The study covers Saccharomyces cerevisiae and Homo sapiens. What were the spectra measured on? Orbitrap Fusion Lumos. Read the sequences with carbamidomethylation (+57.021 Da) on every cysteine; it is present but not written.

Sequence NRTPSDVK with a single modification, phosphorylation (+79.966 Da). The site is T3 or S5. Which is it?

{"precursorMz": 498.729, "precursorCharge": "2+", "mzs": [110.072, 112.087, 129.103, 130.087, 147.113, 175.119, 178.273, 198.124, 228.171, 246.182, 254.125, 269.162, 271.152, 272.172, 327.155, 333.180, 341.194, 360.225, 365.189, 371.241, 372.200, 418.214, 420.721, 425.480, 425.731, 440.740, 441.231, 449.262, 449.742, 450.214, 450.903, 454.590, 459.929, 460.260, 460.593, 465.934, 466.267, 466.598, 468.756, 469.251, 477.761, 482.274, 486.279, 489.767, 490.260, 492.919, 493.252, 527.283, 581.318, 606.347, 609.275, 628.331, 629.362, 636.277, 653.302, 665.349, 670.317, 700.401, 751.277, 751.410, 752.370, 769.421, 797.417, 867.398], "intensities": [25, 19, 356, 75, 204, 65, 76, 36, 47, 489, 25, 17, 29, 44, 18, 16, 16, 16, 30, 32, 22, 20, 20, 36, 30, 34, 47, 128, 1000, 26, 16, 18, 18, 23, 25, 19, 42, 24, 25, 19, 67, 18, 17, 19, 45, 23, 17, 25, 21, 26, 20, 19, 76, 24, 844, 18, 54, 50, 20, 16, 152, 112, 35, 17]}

It is on S5, making the peptide NRTPS[Phospho]DVK. A fit to b3 at 372.200 and b4 at 469.251 is obtained with S5 and not with T3.

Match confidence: good
Runners-up: NRT[Phospho]PSDVK (speculative)
Peak assignments for the leading candidate:
112.087 R-NH3 immonium
129.103 y1-H2O
130.087 y1-NH3
147.113 y1
228.171 y2-H2O
246.182 y2
254.125 b2-NH3
271.152 b2
327.155 b6-H3PO4++
372.200 b3
449.742 p-H3PO4++
469.251 b4
527.283 y5-H3PO4
628.331 y6-H3PO4
653.302 b6-H3PO4
751.277 b6
752.370 b7-H3PO4